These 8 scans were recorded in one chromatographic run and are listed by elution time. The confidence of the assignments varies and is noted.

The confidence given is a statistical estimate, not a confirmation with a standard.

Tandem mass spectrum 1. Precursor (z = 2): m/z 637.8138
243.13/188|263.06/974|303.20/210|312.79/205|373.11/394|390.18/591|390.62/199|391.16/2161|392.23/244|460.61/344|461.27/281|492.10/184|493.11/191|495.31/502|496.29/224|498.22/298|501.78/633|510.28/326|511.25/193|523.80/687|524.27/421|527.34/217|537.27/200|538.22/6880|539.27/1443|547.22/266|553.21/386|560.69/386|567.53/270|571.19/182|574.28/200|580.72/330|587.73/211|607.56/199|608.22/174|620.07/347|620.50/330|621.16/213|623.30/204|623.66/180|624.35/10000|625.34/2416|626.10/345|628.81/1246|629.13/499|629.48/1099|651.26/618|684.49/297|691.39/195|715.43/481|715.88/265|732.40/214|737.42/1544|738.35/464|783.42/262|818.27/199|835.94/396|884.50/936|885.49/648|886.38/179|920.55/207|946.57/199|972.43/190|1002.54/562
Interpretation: (fo)-YAQFIPHSAGR
Confidence in the match: high
Elemental formula: C58H83N17O16
Theoretical neutral mass: 1273.6204 Da
Precursor error: -5.7 ppm
Explained intensity: 67%
Bond coverage: 7 of 10
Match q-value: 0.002
Peaks accounted for:
243.13/188 = unassigned|263.06/974 = b2|303.20/210 = y3|312.79/205 = unassigned|373.11/394 = unassigned|390.18/591 = y4|390.62/199 = unassigned|391.16/2161 = b3|392.23/244 = b3 iso1|460.61/344 = unassigned|461.27/281 = unassigned|492.10/184 = unassigned|493.11/191 = unassigned|495.31/502 = unassigned|496.29/224 = unassigned|498.22/298 = unassigned|501.78/633 = unassigned|510.28/326 = unassigned|511.25/193 = unassigned|523.80/687 = unassigned|524.27/421 = unassigned|527.34/217 = y5|537.27/200 = unassigned|538.22/6880 = b4|539.27/1443 = b4 iso1|547.22/266 = unassigned|553.21/386 = unassigned|560.69/386 = unassigned|567.53/270 = unassigned|571.19/182 = unassigned|574.28/200 = unassigned|580.72/330 = unassigned|587.73/211 = unassigned|607.56/199 = unassigned|608.22/174 = unassigned|620.07/347 = unassigned|620.50/330 = unassigned|621.16/213 = unassigned|623.30/204 = a5|623.66/180 = unassigned|624.35/10000 = y6|625.34/2416 = y6 iso1|626.10/345 = unassigned|628.81/1246 = precursor-H2O 2+|629.13/499 = unassigned|629.48/1099 = unassigned|651.26/618 = b5|684.49/297 = unassigned|691.39/195 = unassigned|715.43/481 = unassigned|715.88/265 = unassigned|732.40/214 = unassigned|737.42/1544 = y7|738.35/464 = y7 iso1|783.42/262 = unassigned|818.27/199 = unassigned|835.94/396 = unassigned|884.50/936 = y8|885.49/648 = unassigned|886.38/179 = unassigned|920.55/207 = unassigned|946.57/199 = unassigned|972.43/190 = b8|1002.54/562 = unassigned

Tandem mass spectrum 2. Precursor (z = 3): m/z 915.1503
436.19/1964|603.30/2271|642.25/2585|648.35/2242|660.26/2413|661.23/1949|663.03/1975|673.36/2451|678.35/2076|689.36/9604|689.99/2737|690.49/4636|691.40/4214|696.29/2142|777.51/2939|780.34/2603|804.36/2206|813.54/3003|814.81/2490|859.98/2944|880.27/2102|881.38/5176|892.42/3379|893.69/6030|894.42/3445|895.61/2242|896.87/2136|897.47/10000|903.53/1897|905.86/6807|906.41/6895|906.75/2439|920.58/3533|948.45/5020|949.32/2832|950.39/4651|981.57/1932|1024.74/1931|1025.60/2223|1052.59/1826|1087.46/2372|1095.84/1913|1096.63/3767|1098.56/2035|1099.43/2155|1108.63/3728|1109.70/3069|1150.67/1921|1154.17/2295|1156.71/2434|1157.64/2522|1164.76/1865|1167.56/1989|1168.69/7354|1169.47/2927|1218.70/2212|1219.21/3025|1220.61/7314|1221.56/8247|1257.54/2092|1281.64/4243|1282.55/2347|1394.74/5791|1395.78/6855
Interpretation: LRENGVLLEGSLLKPSM(ox)TVPGVEC(cam)K selected as M+1
Confidence in the match: moderate
Other possibilities: LRENGVLLEGSLLKPSMTVP(ox)GVEC(cam)K selected as M+1 [very low]
Peaks accounted for, taking the likeliest candidate:
436.19/1964 = y3|603.30/2271 = unassigned|642.25/2585 = unassigned|648.35/2242 = unassigned|660.26/2413 = unassigned|661.23/1949 = unassigned|663.03/1975 = unassigned|673.36/2451 = unassigned|678.35/2076 = unassigned|689.36/9604 = y6|689.99/2737 = unassigned|690.49/4636 = unassigned|691.40/4214 = unassigned|696.29/2142 = unassigned|777.51/2939 = unassigned|780.34/2603 = unassigned|804.36/2206 = unassigned|813.54/3003 = unassigned|814.81/2490 = unassigned|859.98/2944 = y16 2+|880.27/2102 = unassigned|881.38/5176 = unassigned|892.42/3379 = unassigned|893.69/6030 = unassigned|894.42/3445 = unassigned|895.61/2242 = unassigned|896.87/2136 = unassigned|897.47/10000 = unassigned|903.53/1897 = unassigned|905.86/6807 = unassigned|906.41/6895 = unassigned|906.75/2439 = unassigned|920.58/3533 = unassigned|948.45/5020 = unassigned|949.32/2832 = unassigned|950.39/4651 = unassigned|981.57/1932 = unassigned|1024.74/1931 = b9|1025.60/2223 = unassigned|1052.59/1826 = unassigned|1087.46/2372 = y20 2+|1095.84/1913 = b21-H2O 2+|1096.63/3767 = unassigned|1098.56/2035 = unassigned|1099.43/2155 = unassigned|1108.63/3728 = unassigned|1109.70/3069 = unassigned|1150.67/1921 = b11-H2O|1154.17/2295 = b22 2+|1156.71/2434 = unassigned|1157.64/2522 = unassigned|1164.76/1865 = unassigned|1167.56/1989 = unassigned|1168.69/7354 = b11|1169.47/2927 = unassigned|1218.70/2212 = b23 2+|1219.21/3025 = unassigned|1220.61/7314 = y11|1221.56/8247 = unassigned|1257.54/2092 = unassigned|1281.64/4243 = b12|1282.55/2347 = b12 iso1|1394.74/5791 = b13|1395.78/6855 = unassigned

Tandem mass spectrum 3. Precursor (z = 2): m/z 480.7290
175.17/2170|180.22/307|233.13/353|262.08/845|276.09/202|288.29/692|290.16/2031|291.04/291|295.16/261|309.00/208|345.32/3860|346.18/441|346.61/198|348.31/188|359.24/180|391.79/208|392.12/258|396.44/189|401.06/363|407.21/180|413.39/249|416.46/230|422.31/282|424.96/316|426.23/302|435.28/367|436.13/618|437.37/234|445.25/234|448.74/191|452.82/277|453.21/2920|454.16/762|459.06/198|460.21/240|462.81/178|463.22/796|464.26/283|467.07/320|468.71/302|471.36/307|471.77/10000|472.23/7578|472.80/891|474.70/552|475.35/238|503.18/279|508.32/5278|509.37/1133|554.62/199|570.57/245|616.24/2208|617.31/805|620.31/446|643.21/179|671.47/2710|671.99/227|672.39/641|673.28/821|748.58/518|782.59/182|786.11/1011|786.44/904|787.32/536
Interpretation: (fo)-NFYYGIR
Confidence in the match: high
Elemental formula: C46H61N11O12
Theoretical neutral mass: 959.4501 Da
Precursor error: -6.9 ppm
Explained intensity: 64%
Bond coverage: 5 of 6
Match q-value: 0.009
Peaks accounted for:
175.17/2170 = y1|180.22/307 = unassigned|233.13/353 = unassigned|262.08/845 = a2|276.09/202 = unassigned|288.29/692 = y2|290.16/2031 = b2|291.04/291 = unassigned|295.16/261 = unassigned|309.00/208 = unassigned|345.32/3860 = y3|346.18/441 = unassigned|346.61/198 = unassigned|348.31/188 = unassigned|359.24/180 = unassigned|391.79/208 = unassigned|392.12/258 = unassigned|396.44/189 = unassigned|401.06/363 = unassigned|407.21/180 = unassigned|413.39/249 = unassigned|416.46/230 = unassigned|422.31/282 = unassigned|424.96/316 = unassigned|426.23/302 = unassigned|435.28/367 = b3-H2O|436.13/618 = b3-NH3|437.37/234 = unassigned|445.25/234 = unassigned|448.74/191 = unassigned|452.82/277 = unassigned|453.21/2920 = b3|454.16/762 = b3 iso1|459.06/198 = unassigned|460.21/240 = unassigned|462.81/178 = unassigned|463.22/796 = unassigned|464.26/283 = unassigned|467.07/320 = unassigned|468.71/302 = unassigned|471.36/307 = unassigned|471.77/10000 = precursor-H2O 2+|472.23/7578 = unassigned|472.80/891 = unassigned|474.70/552 = unassigned|475.35/238 = unassigned|503.18/279 = unassigned|508.32/5278 = y4|509.37/1133 = y4 iso1|554.62/199 = unassigned|570.57/245 = unassigned|616.24/2208 = b4|617.31/805 = b4 iso1|620.31/446 = unassigned|643.21/179 = unassigned|671.47/2710 = y5|671.99/227 = unassigned|672.39/641 = unassigned|673.28/821 = b5|748.58/518 = unassigned|782.59/182 = unassigned|786.11/1011 = unassigned|786.44/904 = b6|787.32/536 = b6 iso1

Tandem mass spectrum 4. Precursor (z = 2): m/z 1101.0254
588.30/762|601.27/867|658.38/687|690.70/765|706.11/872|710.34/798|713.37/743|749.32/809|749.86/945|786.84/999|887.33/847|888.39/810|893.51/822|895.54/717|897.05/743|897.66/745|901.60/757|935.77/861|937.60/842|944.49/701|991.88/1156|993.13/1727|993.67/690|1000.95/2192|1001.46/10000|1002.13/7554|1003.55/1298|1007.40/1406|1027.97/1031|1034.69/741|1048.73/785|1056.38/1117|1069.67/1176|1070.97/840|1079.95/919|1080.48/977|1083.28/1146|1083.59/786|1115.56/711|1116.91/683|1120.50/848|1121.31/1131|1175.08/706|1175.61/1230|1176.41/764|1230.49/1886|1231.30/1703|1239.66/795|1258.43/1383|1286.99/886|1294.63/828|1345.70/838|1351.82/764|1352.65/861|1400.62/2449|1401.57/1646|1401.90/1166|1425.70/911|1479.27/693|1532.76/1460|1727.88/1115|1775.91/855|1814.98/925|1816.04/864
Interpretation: SIPEGWMGLDNGPASTAEIQK
Confidence in the match: high
Elemental formula: C95H149N25O33S
Theoretical neutral mass: 2200.0470 Da
Precursor error: -4.9 ppm
Explained intensity: 30%
Bond coverage: 8 of 20
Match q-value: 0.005
Peaks accounted for:
588.30/762 = y5|601.27/867 = unassigned|658.38/687 = unassigned|690.70/765 = unassigned|706.11/872 = unassigned|710.34/798 = unassigned|713.37/743 = unassigned|749.32/809 = unassigned|749.86/945 = unassigned|786.84/999 = unassigned|887.33/847 = unassigned|888.39/810 = unassigned|893.51/822 = unassigned|895.54/717 = unassigned|897.05/743 = unassigned|897.66/745 = unassigned|901.60/757 = unassigned|935.77/861 = unassigned|937.60/842 = unassigned|944.49/701 = y9|991.88/1156 = unassigned|993.13/1727 = unassigned|993.67/690 = unassigned|1000.95/2192 = y19 2+|1001.46/10000 = y10|1002.13/7554 = unassigned|1003.55/1298 = unassigned|1007.40/1406 = unassigned|1027.97/1031 = unassigned|1034.69/741 = unassigned|1048.73/785 = unassigned|1056.38/1117 = unassigned|1069.67/1176 = unassigned|1070.97/840 = unassigned|1079.95/919 = unassigned|1080.48/977 = unassigned|1083.28/1146 = unassigned|1083.59/786 = unassigned|1115.56/711 = y11|1116.91/683 = unassigned|1120.50/848 = unassigned|1121.31/1131 = unassigned|1175.08/706 = unassigned|1175.61/1230 = unassigned|1176.41/764 = unassigned|1230.49/1886 = y12|1231.30/1703 = y12 iso1|1239.66/795 = b12-H2O|1258.43/1383 = unassigned|1286.99/886 = unassigned|1294.63/828 = unassigned|1345.70/838 = unassigned|1351.82/764 = unassigned|1352.65/861 = unassigned|1400.62/2449 = y14|1401.57/1646 = y14 iso1|1401.90/1166 = unassigned|1425.70/911 = b14|1479.27/693 = unassigned|1532.76/1460 = unassigned|1727.88/1115 = unassigned|1775.91/855 = unassigned|1814.98/925 = unassigned|1816.04/864 = unassigned

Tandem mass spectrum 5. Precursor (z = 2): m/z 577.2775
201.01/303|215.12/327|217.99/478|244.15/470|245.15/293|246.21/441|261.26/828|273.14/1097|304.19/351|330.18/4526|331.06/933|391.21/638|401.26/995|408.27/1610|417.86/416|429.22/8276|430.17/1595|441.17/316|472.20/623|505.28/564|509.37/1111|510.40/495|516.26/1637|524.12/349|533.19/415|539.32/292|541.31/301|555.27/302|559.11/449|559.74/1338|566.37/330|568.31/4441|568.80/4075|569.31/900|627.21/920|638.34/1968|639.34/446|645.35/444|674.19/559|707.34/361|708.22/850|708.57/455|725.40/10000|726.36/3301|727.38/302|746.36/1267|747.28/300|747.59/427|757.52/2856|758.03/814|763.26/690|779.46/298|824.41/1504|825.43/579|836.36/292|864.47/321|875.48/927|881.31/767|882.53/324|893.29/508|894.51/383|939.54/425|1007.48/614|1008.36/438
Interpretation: (fo)-MLGVSETFNK
Confidence in the match: high
Elemental formula: C50H80N12O17S
Theoretical neutral mass: 1152.5485 Da
Precursor error: -7.0 ppm
Explained intensity: 68%
Bond coverage: 8 of 9
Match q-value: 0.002
Peaks accounted for:
201.01/303 = unassigned|215.12/327 = unassigned|217.99/478 = unassigned|244.15/470 = y2-NH3|245.15/293 = unassigned|246.21/441 = unassigned|261.26/828 = y2|273.14/1097 = b2|304.19/351 = unassigned|330.18/4526 = b3|331.06/933 = unassigned|391.21/638 = y3-NH3|401.26/995 = a4|408.27/1610 = y3|417.86/416 = unassigned|429.22/8276 = b4|430.17/1595 = b4 iso1|441.17/316 = unassigned|472.20/623 = unassigned|505.28/564 = unassigned|509.37/1111 = y4|510.40/495 = y4 iso1|516.26/1637 = b5|524.12/349 = unassigned|533.19/415 = unassigned|539.32/292 = unassigned|541.31/301 = unassigned|555.27/302 = unassigned|559.11/449 = unassigned|559.74/1338 = unassigned|566.37/330 = unassigned|568.31/4441 = precursor-H2O 2+|568.80/4075 = unassigned|569.31/900 = unassigned|627.21/920 = b6-H2O|638.34/1968 = y5|639.34/446 = y5 iso1|645.35/444 = b6|674.19/559 = unassigned|707.34/361 = y6-H2O|708.22/850 = unassigned|708.57/455 = unassigned|725.40/10000 = y6|726.36/3301 = y6 iso1|727.38/302 = unassigned|746.36/1267 = b7|747.28/300 = b7 iso1|747.59/427 = unassigned|757.52/2856 = unassigned|758.03/814 = unassigned|763.26/690 = unassigned|779.46/298 = unassigned|824.41/1504 = y7|825.43/579 = y7 iso1|836.36/292 = unassigned|864.47/321 = y8-NH3|875.48/927 = b8-H2O|881.31/767 = unassigned|882.53/324 = unassigned|893.29/508 = unassigned|894.51/383 = unassigned|939.54/425 = unassigned|1007.48/614 = b9|1008.36/438 = b9 iso1

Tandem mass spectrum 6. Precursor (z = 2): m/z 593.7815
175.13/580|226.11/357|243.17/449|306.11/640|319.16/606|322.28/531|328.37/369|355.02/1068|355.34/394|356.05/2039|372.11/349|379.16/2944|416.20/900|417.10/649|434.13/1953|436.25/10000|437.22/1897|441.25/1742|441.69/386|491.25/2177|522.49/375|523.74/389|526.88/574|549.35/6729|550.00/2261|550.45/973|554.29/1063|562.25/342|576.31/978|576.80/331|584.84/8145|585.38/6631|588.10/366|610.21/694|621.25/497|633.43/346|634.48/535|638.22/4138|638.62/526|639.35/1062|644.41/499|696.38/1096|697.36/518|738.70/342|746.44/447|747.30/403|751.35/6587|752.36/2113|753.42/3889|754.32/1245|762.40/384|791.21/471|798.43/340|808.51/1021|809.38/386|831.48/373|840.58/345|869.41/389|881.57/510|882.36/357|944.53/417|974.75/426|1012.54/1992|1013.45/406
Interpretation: (fo)-YNQGFIGGFR
Confidence in the match: high
Elemental formula: C55H75N15O15
Theoretical neutral mass: 1185.5567 Da
Precursor error: -7.0 ppm
Explained intensity: 68%
Bond coverage: 8 of 9
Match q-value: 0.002
Peaks accounted for:
175.13/580 = y1|226.11/357 = unassigned|243.17/449 = unassigned|306.11/640 = b2|319.16/606 = unassigned|322.28/531 = y2|328.37/369 = unassigned|355.02/1068 = unassigned|355.34/394 = unassigned|356.05/2039 = unassigned|372.11/349 = unassigned|379.16/2944 = y3|416.20/900 = b3-H2O|417.10/649 = unassigned|434.13/1953 = b3|436.25/10000 = y4|437.22/1897 = y4 iso1|441.25/1742 = y8 2+|441.69/386 = unassigned|491.25/2177 = b4|522.49/375 = unassigned|523.74/389 = unassigned|526.88/574 = unassigned|549.35/6729 = y5|550.00/2261 = unassigned|550.45/973 = unassigned|554.29/1063 = unassigned|562.25/342 = unassigned|576.31/978 = unassigned|576.80/331 = unassigned|584.84/8145 = precursor-H2O 2+|585.38/6631 = unassigned|588.10/366 = unassigned|610.21/694 = unassigned|621.25/497 = b5-NH3|633.43/346 = unassigned|634.48/535 = unassigned|638.22/4138 = b5|638.62/526 = unassigned|639.35/1062 = unassigned|644.41/499 = unassigned|696.38/1096 = y6|697.36/518 = y6 iso1|738.70/342 = unassigned|746.44/447 = unassigned|747.30/403 = unassigned|751.35/6587 = b6|752.36/2113 = b6 iso1|753.42/3889 = y7|754.32/1245 = y7 iso1|762.40/384 = unassigned|791.21/471 = unassigned|798.43/340 = unassigned|808.51/1021 = b7|809.38/386 = b7 iso1|831.48/373 = unassigned|840.58/345 = unassigned|869.41/389 = unassigned|881.57/510 = y8|882.36/357 = unassigned|944.53/417 = unassigned|974.75/426 = unassigned|1012.54/1992 = b9|1013.45/406 = b9 iso1

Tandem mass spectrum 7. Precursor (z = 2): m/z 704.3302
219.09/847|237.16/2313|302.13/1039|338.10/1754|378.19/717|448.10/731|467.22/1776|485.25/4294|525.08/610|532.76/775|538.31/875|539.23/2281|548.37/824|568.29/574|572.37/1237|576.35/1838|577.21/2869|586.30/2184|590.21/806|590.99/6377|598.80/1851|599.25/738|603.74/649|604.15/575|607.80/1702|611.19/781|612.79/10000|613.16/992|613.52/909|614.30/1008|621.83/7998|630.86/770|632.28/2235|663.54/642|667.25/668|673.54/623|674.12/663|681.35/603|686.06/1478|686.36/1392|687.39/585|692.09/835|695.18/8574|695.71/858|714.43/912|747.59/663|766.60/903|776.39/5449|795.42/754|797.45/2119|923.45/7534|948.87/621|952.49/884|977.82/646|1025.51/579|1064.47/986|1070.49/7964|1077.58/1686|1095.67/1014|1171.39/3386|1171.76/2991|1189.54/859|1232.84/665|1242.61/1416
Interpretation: FANDKEAFFTAF
Confidence in the match: very high
Elemental formula: C68H90N14O19
Theoretical neutral mass: 1406.6507 Da
Precursor error: -3.4 ppm
Explained intensity: 49%
Bond coverage: 10 of 11
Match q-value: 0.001
Peaks accounted for:
219.09/847 = b2|237.16/2313 = y2|302.13/1039 = unassigned|338.10/1754 = y3|378.19/717 = unassigned|448.10/731 = b4|467.22/1776 = y4-H2O|485.25/4294 = y4|525.08/610 = unassigned|532.76/775 = unassigned|538.31/875 = y9 2+|539.23/2281 = unassigned|548.37/824 = a5|568.29/574 = unassigned|572.37/1237 = unassigned|576.35/1838 = b5|577.21/2869 = unassigned|586.30/2184 = b10 2+ or y10-H2O 2+|590.21/806 = unassigned|590.99/6377 = unassigned|598.80/1851 = unassigned|599.25/738 = unassigned|603.74/649 = unassigned|604.15/575 = unassigned|607.80/1702 = unassigned|611.19/781 = unassigned|612.79/10000 = unassigned|613.16/992 = unassigned|613.52/909 = unassigned|614.30/1008 = y5-H2O|621.83/7998 = b11 2+ or y11-H2O 2+|630.86/770 = y11 2+|632.28/2235 = y5|663.54/642 = unassigned|667.25/668 = unassigned|673.54/623 = unassigned|674.12/663 = unassigned|681.35/603 = unassigned|686.06/1478 = unassigned|686.36/1392 = unassigned|687.39/585 = unassigned|692.09/835 = unassigned|695.18/8574 = precursor-H2O 2+|695.71/858 = unassigned|714.43/912 = unassigned|747.59/663 = unassigned|766.60/903 = unassigned|776.39/5449 = b7|795.42/754 = unassigned|797.45/2119 = unassigned|923.45/7534 = b8|948.87/621 = unassigned|952.49/884 = unassigned|977.82/646 = unassigned|1025.51/579 = unassigned|1064.47/986 = unassigned|1070.49/7964 = b9|1077.58/1686 = unassigned|1095.67/1014 = unassigned|1171.39/3386 = unassigned|1171.76/2991 = unassigned|1189.54/859 = y10|1232.84/665 = unassigned|1242.61/1416 = b11

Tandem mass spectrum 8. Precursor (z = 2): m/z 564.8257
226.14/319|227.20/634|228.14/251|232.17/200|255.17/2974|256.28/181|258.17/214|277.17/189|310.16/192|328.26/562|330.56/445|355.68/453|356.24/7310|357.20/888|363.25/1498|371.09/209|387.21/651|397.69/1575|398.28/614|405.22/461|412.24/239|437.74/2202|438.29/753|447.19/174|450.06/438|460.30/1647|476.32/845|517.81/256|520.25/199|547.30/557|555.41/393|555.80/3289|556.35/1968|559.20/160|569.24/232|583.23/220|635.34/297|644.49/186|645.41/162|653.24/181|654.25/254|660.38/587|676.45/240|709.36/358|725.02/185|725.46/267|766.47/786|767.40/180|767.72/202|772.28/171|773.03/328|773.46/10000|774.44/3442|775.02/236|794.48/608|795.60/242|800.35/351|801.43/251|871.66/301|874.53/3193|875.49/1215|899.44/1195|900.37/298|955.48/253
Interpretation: (fo)-LITPSIISEK
Confidence in the match: high
Elemental formula: C51H89N11O17
Theoretical neutral mass: 1127.6438 Da
Precursor error: -6.1 ppm
Explained intensity: 68%
Bond coverage: 5 of 9
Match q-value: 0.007
Peaks accounted for:
226.14/319 = unassigned|227.20/634 = a2|228.14/251 = unassigned|232.17/200 = unassigned|255.17/2974 = b2|256.28/181 = unassigned|258.17/214 = y2-H2O|277.17/189 = unassigned|310.16/192 = unassigned|328.26/562 = a3|330.56/445 = unassigned|355.68/453 = unassigned|356.24/7310 = b3|357.20/888 = b3 iso1|363.25/1498 = y3|371.09/209 = unassigned|387.21/651 = y7 2+|397.69/1575 = unassigned|398.28/614 = unassigned|405.22/461 = unassigned|412.24/239 = unassigned|437.74/2202 = y8 2+|438.29/753 = unassigned|447.19/174 = unassigned|450.06/438 = unassigned|460.30/1647 = unassigned|476.32/845 = y4|517.81/256 = unassigned|520.25/199 = unassigned|547.30/557 = unassigned|555.41/393 = unassigned|555.80/3289 = precursor-H2O 2+|556.35/1968 = unassigned|559.20/160 = unassigned|569.24/232 = unassigned|583.23/220 = unassigned|635.34/297 = b6-H2O|644.49/186 = unassigned|645.41/162 = unassigned|653.24/181 = unassigned|654.25/254 = unassigned|660.38/587 = unassigned|676.45/240 = y6|709.36/358 = unassigned|725.02/185 = unassigned|725.46/267 = unassigned|766.47/786 = b7|767.40/180 = b7 iso1|767.72/202 = unassigned|772.28/171 = unassigned|773.03/328 = unassigned|773.46/10000 = y7|774.44/3442 = y7 iso1|775.02/236 = unassigned|794.48/608 = unassigned|795.60/242 = unassigned|800.35/351 = unassigned|801.43/251 = unassigned|871.66/301 = unassigned|874.53/3193 = y8|875.49/1215 = y8 iso1|899.44/1195 = unassigned|900.37/298 = unassigned|955.48/253 = unassigned

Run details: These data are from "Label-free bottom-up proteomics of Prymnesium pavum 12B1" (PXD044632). The analysed material came from Prymnesium parvum. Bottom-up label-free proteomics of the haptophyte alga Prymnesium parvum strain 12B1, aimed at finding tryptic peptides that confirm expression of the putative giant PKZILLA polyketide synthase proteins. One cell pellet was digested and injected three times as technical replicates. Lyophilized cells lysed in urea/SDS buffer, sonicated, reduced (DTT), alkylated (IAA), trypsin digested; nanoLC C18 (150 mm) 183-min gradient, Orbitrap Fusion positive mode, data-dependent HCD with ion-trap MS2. Conditions of this sample: strain: 12B1; material: lyophilized cell pellet; extract: tryptic peptides (urea/SDS lysate). Protein digestion was performed with trypsin. Instrument used: Orbitrap Fusion. Fragmentation used: CID. Fragments were measured at unit resolution, so match them within 0.5 m/z.